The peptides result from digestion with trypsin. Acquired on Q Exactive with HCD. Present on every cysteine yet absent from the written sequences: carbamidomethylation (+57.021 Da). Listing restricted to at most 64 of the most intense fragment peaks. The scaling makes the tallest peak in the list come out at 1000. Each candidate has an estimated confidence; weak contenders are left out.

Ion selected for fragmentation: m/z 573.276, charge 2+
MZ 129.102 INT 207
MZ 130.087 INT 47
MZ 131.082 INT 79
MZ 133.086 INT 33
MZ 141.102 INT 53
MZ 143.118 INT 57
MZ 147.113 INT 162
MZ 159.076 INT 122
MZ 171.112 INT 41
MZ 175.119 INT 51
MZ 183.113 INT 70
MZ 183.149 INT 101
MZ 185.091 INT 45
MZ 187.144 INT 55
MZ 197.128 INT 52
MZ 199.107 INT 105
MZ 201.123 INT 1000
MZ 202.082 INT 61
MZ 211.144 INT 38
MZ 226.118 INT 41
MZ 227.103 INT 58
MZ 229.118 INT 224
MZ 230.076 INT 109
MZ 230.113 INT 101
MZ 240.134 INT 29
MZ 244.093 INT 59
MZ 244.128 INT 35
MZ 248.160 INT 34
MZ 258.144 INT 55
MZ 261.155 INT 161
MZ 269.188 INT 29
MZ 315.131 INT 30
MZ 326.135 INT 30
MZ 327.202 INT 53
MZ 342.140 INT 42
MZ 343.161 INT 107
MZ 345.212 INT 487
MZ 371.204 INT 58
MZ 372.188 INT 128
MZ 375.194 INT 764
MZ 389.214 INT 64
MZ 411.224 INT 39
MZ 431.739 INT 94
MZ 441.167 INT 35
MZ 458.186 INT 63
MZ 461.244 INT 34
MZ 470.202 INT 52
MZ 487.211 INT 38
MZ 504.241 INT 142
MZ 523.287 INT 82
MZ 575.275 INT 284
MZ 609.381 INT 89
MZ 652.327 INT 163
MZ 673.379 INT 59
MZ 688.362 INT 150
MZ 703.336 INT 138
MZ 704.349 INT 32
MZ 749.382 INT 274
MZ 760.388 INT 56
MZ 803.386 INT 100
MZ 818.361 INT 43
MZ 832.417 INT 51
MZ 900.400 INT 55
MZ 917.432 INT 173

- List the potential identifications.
  DLNDLADQNK - 99%

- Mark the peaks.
  147.113 y1
261.155 y2
389.214 y3
504.241 y4
575.275 y5
688.362 y6
803.386 y7
917.432 y8
229.118 b2
343.161 b3
458.186 b4
129.102 y1-H2O
130.087 y1-NH3
244.128 y2-NH3
371.204 y3-H2O
372.188 y3-NH3
487.211 y4-NH3
900.400 y8-NH3
326.135 b3-NH3
201.123 a2
202.082 ND-CO internal
230.076 ND internal
244.093 DQ internal
315.131 ADQ internal

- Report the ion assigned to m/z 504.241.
  You are looking at y4 at m/z 504.241, which corresponds to the last 4 residues (DQNK), charge 1+.

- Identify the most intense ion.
  m/z 201.123 is assigned as a2, that is, the first 2 residues (DL), charge 1+, minus CO.